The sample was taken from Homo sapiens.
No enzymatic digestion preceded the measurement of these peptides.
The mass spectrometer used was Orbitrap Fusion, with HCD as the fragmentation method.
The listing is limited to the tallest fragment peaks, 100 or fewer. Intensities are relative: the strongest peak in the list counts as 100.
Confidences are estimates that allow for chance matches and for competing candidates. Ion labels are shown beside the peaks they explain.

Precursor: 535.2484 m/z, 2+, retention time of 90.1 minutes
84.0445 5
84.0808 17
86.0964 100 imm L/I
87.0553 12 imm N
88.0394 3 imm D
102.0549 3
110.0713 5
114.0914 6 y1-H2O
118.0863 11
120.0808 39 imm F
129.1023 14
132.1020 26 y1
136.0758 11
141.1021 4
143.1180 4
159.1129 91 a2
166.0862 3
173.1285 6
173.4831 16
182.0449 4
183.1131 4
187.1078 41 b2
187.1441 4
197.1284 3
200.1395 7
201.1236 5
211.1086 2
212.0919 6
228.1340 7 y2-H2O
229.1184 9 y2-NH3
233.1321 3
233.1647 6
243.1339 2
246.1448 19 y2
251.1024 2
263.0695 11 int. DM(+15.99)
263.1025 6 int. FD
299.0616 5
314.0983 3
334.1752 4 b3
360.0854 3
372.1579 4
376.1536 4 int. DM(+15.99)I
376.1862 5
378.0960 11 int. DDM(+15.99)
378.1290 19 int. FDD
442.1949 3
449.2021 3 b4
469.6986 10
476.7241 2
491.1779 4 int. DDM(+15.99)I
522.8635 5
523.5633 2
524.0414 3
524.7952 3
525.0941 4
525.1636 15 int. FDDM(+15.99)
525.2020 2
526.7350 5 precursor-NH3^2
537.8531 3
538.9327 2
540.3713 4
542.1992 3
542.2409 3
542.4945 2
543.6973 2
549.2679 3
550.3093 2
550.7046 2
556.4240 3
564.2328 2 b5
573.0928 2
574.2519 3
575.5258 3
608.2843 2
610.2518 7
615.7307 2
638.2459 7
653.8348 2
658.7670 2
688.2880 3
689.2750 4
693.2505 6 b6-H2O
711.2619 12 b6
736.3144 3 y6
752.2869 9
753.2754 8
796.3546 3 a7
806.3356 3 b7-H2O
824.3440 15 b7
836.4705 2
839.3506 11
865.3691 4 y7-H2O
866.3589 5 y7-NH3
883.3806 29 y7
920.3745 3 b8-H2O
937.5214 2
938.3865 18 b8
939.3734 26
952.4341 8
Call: SVFDDM(+15.99)INL (0.99)
Mods: oxidation on M6; Chemical formula: C46H72N10O17S; Calculated mass: 1068.4798 Da; Precursor error: +2.3 ppm; Backbone bonds with an ion: 7 of 8; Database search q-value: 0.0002; Protein: RAD50-interacting protein 1 (RINT1, Q6NUQ1); Measured neutral mass: 1068.482 Da